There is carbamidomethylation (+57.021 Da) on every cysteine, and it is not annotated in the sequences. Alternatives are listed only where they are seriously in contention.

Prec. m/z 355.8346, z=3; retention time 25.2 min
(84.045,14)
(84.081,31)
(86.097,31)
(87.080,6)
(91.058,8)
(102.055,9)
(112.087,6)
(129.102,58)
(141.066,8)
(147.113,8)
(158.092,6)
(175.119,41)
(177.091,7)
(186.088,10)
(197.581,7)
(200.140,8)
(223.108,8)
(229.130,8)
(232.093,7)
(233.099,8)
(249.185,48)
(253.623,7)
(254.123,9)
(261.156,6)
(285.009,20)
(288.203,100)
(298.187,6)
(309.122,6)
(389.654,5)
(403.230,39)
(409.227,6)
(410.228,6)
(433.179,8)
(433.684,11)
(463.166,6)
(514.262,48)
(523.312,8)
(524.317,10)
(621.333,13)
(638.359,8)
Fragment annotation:
84.081,immonium K-17
86.097,immonium L/I
112.087,immonium R-17
158.092,y1-17
175.119,y1
200.140,b2
288.203,y2
389.654,b7(2+)
403.230,y3
433.684,y7(2+)
Putative peptide: AKPALEDLR, carrying an iron(III) ion in place of three protons (+52.911 Da) at an undetermined site
Confidence: fairly confident
Protein's organism: Homo sapiens
Observed mass: 1064.482 Da

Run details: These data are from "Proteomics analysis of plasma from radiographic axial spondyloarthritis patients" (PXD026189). Derived from Homo sapiens. Sample details: material: depleted plasma; time: baseline; treatment: none (pre-treatment); clinical group: axial spondyloarthritis, responder. Digestion protease: trypsin. The peptides were measured on Q Exactive HF.